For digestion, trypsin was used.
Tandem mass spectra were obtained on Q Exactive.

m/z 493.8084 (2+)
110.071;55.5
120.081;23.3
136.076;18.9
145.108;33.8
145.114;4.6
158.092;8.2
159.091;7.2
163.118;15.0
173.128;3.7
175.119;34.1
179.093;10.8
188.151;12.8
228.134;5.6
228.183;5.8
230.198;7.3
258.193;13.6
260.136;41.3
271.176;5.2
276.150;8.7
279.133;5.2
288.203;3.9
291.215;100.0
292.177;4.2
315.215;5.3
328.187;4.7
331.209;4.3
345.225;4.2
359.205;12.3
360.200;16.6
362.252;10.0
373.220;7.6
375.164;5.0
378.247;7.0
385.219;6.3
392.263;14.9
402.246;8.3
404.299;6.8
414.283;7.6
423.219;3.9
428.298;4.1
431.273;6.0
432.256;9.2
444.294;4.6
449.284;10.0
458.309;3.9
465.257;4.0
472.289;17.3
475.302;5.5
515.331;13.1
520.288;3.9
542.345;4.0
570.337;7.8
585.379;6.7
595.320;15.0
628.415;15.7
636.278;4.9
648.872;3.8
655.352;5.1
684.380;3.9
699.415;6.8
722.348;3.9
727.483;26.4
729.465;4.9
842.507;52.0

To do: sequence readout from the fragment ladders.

The precursor has m/z 493.8084 and charge 2+, which gives a neutral mass of 985.602 Da.

From the C-terminus, the y series, with water plus one proton (19.018) as its origin:
y1 175.119: +156.101 = R
y2 288.203: +113.084 = L/I
y3 402.246: +114.043 = N
y4 515.331: +113.085 = L/I
y5 628.415: +113.084 = L/I
y6 727.483: +99.068 = V
Going from the last y ion to the whole peptide (MH+): 259.13 = D with the terminal +144.10

b ions in order from the N-terminus, measured from a proton (1.007):
b1 260.136: +259.129 = D with the terminal +144.10
b2 359.205: +99.069 = V
b3 472.289: +113.084 = L/I
b4 585.379: +113.090 = L/I
b5 699.415: +114.036 = N
MH+ less water exceeds the last b ion by 269.18, corresponding to a gap that fits L/I + R (order open)

The match is [iTRAQ4plex]-DVLLNLR (calculated mass 985.604 Da). Caveat: nothing in these steps tells L from I.

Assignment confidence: 0.99
Interpreted peaks: 145.108 -> cleaved tag, 158.092 -> y1-NH3+, 175.119 -> y1+, 260.136 -> b1+, 271.176 -> y2-NH3+, 288.203 -> y2+, 331.209 -> a2+, 359.205 -> b2+, 385.219 -> y3-NH3+, 402.246 -> y3+, 444.294 -> a3+, 472.289 -> b3+, 515.331 -> y4+, 585.379 -> b4+, 628.415 -> y5+, 699.415 -> b5+, 727.483 -> y6+